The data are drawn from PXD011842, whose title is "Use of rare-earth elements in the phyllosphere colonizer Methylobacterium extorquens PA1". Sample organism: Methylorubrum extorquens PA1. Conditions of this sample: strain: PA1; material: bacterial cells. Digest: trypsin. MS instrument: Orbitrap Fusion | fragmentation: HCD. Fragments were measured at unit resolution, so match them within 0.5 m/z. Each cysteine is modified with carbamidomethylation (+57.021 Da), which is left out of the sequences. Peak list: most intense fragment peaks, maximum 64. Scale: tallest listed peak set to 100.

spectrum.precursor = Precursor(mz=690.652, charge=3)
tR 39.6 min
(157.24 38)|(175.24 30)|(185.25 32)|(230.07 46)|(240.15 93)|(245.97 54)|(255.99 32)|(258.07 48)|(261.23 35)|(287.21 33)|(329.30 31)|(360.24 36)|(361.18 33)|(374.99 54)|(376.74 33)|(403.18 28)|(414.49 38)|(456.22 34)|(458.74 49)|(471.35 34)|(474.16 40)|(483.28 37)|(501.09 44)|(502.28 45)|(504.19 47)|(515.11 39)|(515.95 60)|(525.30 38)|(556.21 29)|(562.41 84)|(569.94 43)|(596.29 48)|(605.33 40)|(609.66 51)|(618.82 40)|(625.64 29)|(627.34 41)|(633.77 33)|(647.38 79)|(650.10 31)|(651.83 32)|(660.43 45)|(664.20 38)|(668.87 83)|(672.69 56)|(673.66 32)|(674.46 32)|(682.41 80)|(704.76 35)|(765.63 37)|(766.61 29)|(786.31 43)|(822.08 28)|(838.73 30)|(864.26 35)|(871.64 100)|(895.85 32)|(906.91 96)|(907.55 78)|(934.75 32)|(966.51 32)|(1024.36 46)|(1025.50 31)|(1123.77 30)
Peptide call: unassigned